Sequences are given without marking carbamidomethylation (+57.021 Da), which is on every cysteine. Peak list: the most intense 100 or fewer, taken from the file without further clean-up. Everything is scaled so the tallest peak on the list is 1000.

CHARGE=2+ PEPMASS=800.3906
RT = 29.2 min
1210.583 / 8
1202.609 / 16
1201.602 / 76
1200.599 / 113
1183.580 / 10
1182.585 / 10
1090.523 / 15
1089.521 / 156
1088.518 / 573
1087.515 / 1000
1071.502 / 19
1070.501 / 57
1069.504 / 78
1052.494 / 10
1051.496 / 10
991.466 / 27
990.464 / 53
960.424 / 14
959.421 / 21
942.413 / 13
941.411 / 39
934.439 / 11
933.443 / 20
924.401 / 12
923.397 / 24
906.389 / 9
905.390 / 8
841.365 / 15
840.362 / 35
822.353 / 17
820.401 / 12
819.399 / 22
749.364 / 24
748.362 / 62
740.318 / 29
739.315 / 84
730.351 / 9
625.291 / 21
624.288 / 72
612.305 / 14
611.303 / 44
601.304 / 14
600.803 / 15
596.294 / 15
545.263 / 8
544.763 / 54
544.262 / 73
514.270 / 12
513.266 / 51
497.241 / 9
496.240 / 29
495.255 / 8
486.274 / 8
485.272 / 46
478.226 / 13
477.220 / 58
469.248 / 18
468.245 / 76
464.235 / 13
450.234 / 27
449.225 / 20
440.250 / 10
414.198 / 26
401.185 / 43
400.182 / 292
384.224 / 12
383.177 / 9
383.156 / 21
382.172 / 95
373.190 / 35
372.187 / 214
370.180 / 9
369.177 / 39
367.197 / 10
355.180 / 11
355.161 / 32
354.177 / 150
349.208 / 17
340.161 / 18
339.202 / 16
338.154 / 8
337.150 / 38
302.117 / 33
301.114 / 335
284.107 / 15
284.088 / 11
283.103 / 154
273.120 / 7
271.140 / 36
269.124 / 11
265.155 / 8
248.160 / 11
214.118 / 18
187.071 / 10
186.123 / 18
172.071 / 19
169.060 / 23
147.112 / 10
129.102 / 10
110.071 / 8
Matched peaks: y1 +K (147.112), y2 +T (248.160), y3 +T (349.208), y4 +D (464.235), y5 +F (611.303), y6 +H (748.362), y7 +A (819.399), y8 +N (933.443), y9 +G (990.464), y10 +P (1087.515), y10++ (544.262), y11 +I (1200.599), y11++ (600.803), b2 +EG (187.071), b3 +N (301.114), b4 +V (400.182), b5 +I (513.266), y1-H2O (129.102), y6-H2O (730.351), y10-H2O (1069.504), y11-H2O (1182.585), y11-NH3 (1183.580), b2-H2O (169.060), b3-H2O (283.103), b3-NH3 (284.088), b4-H2O (382.172), b4-NH3 (383.156), b5-H2O (495.255), b5-NH3 (496.240), a3 (273.120), a4 (372.187), a5 (485.272), GN internal (172.071), NV-CO internal (186.123), NV internal (214.118), PGN internal (269.124), GNV internal (271.140), PGNA internal (340.161), GNVI internal (384.224), PGNAH internal (477.220), PGNAHF internal (624.288), immonium H (110.071), b3-H2O isotope (284.107), b3 isotope (302.117), a4 isotope (373.190), b4-H2O isotope (383.177), b4 isotope (401.185), PGNAH internal isotope (478.226), a5 isotope (486.274), b5-NH3 isotope (497.241), b5 isotope (514.270), y10++ isotope (544.763), y10++ 2nd isotope (545.263), y11++ isotope (601.304), y5 isotope (612.305), PGNAHF internal isotope (625.291), y6 isotope (749.364), y7 isotope (820.401), y8 isotope (934.439), y9 isotope (991.466), y10-H2O isotope (1070.501), y10-H2O 2nd isotope (1071.502), y10 isotope (1088.518), y10 2nd isotope (1089.521), y10 3rd isotope (1090.523), y11 isotope (1201.602), y11 2nd isotope (1202.609)
ID: EGNVIPGNAHFDTTK, near certain
Mods: none | Calculated monoisotopic mass: 1598.7689 Da | Precursor mass error: -1.4 ppm | Bonds covered: 13 of 14 | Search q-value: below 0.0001 | Order not shown by the fragments: E1-G2

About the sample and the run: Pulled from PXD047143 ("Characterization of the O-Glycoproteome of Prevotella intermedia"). Species sampled: Prevotella intermedia ATCC 25611 = DSM 20706. Recorded for this sample: strain: ATCC 25611. The proteins underwent trypsin digestion. MS instrument: Orbitrap Fusion Lumos.